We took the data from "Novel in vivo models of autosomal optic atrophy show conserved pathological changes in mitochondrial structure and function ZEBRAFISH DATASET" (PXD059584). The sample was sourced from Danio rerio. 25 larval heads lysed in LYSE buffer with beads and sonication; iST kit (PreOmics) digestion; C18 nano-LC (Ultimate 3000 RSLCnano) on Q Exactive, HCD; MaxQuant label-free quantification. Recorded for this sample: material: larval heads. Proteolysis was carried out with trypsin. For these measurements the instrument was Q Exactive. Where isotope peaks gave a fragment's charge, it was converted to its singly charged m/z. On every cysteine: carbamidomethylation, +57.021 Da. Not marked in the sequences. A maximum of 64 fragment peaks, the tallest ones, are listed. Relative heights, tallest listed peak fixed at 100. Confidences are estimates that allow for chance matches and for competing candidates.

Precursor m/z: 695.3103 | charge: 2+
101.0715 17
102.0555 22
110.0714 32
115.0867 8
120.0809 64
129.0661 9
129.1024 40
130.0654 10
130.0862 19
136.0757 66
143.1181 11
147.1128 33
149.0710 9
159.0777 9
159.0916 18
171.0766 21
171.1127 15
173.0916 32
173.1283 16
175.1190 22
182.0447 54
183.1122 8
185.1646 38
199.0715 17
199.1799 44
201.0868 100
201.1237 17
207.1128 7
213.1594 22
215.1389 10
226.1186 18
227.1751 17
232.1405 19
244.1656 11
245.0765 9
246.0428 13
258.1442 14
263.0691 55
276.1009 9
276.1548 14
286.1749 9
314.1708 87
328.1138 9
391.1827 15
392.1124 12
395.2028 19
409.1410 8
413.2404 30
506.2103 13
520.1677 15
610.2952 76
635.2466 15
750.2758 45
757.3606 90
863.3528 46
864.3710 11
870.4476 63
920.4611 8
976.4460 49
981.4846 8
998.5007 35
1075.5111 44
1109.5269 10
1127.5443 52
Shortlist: {"DM(+15.99)EQLFSQYGR": "99%"}
Elemental formula: C59H88N16O21S; Calculated mass: 1388.6031 Da; Error: +2.1 ppm; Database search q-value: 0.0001; Protein match: ELAV-like protein (elavl3, A0A8M3AYA7); Residues: 139-149; Organism: Danio rerio; Measured neutral mass: 1388.606 Da; Order not shown by the fragments: D1-M2, S7-Q8
Ion assignments: 101.0715 immonium Q; 102.0555 immonium E; 120.0809 immonium F; 136.0757 immonium Y; 175.1190 y1; 199.0715 b2-CH4SO; 232.1405 y2; 263.0691 b2; 328.1138 b3-CH4SO; 392.1124 b3; 395.2028 y3; 520.1677 b4; 610.2952 y5; 757.3606 y6; 870.4476 y7; 981.4846 y8-NH3; 998.5007 y8; 1109.5269 y9-H2O; 1127.5443 y9